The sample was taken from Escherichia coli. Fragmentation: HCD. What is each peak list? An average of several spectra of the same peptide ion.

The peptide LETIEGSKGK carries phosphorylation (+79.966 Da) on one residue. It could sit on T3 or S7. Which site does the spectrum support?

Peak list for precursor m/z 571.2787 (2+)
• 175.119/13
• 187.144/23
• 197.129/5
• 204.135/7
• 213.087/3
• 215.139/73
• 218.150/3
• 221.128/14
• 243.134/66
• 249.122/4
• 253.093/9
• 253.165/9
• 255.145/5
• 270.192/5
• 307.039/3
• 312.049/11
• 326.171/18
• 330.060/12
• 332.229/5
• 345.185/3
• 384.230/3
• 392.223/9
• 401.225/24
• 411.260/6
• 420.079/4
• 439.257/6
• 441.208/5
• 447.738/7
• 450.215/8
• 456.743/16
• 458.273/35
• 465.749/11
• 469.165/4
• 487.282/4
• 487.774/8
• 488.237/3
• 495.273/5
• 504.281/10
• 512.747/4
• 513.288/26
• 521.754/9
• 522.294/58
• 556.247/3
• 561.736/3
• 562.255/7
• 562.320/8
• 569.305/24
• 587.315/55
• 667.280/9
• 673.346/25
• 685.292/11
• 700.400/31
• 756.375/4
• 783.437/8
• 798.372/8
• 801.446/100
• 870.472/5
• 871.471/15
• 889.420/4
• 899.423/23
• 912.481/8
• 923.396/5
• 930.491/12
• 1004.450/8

ion(s): y5 at 556.247, y6 at 685.292 and y7 at 798.372 | fits: S7 | does not fit: T3. Answer: S7 (LETIEGS[Phospho]KGK).

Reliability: secure
Annotated peaks: [(204.14, "y2"), (215.14, "a2"), (243.13, "b2"), (326.17, "b3-H2O"), (332.23, "y3"), (401.23, "y8-H3PO4(2+)"), (439.26, "b4-H2O"), (441.21, "y8-H2O(2+)"), (450.22, "y8(2+)"), (458.27, "y5-H3PO4"), (465.75, "y9-H3PO4(2+)"), (522.29, "precursor-H3PO4(2+)"), (556.25, "y5"), (587.32, "y6-H3PO4"), (667.28, "y6-H2O"), (685.29, "y6"), (700.40, "y7-H3PO4"), (798.37, "y7"), (801.45, "y8-H3PO4"), (899.42, "y8"), (930.49, "y9-H3PO4")]